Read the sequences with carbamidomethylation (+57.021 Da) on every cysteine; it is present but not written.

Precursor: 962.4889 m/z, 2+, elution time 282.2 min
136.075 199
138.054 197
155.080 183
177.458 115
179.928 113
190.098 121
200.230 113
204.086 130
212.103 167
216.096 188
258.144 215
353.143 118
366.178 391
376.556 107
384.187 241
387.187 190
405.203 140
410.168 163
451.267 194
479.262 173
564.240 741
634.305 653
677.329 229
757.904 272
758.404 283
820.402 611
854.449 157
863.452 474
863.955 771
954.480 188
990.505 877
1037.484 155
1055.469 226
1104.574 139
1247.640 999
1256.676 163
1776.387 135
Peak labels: y3+ 405.203, y5+ 634.305, y7+ 820.402, y9+ 990.505, y12+ 1247.640, y15++ 757.904, y18++ 863.452, b4+ 353.143, b5+ 410.168, b7+ 564.240, b8+ 677.329, b13+ 1104.574, y2-H2O+ 258.144, y3-H2O+ 387.187, y18-H2O++ 854.449, int PG 155.080, int PGG 212.103, int PGGPG 366.178, int PGGPGL 479.262, y15++ isotope 758.404, y18++ isotope 863.955
Peptide call: (-17.03)-QSPGGPGLGSLGISVTQEEK
Conf.: 90%
Chemical formula: C82H134N22O31 | Precursor error: +2.4 ppm | Matched intensity: 75% | Bonds covered: 9 of 19 | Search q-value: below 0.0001 | Precursor neutral mass: 1922.963 Da | Order not fixed by the main ion series: Q1-S2, P3-G4, P6-G7, G9-L11, G12-I13, S14-V15, T16-Q17, E18-K20

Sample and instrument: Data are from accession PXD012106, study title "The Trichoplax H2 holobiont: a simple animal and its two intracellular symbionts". The sample analysed here came from Trichoplax sp. H2. Protease for the digest: trypsin. Instrument = Q Exactive; fragmentation = HCD.